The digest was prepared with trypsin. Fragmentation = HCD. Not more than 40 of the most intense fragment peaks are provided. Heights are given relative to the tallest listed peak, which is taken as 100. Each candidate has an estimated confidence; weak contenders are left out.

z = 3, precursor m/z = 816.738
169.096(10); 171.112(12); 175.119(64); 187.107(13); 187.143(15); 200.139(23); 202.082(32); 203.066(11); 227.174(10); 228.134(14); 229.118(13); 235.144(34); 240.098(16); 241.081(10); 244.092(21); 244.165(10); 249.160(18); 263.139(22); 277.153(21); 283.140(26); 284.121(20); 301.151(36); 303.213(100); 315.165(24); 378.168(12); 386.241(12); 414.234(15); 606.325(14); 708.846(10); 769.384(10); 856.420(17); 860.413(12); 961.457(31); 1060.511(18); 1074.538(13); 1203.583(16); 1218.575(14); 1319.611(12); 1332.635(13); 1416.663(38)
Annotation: 169.096 = b2-H2O, 175.119 = y1, 187.107 = b2, 200.139 = NL-CO internal, 202.082 = SN internal, 227.174 = LL internal, 228.134 = NL internal, 235.144 = YV-CO internal, 244.092 = DQ internal, 249.160 = LY-CO internal, 263.139 = YV internal, 277.153 = LY internal, 283.140 = b3-H2O, 284.121 = b3-NH3, 301.151 = b3, 303.213 = y2, 315.165 = SNL internal, 378.168 = YVD internal, 386.241 = a4, 414.234 = b4, 606.325 = y5, 708.846 = y13 2+, 769.384 = y6, 856.420 = y7, 961.457 = y17 2+, 1060.511 = y9, 1074.538 = y19 2+, 1218.575 = y11, 1319.611 = y12, 1416.663 = y13
Top hit: VSNLLYVDQPTGTGFSYSTDKR
Probability correct: 99%
Molecular formula: C108H166N28O37
Calculated mass: 2447.1969 Da
Intensity explained: 85%
Cleavages seen: 13 of 21
Precursor neutral mass: 2447.192 Da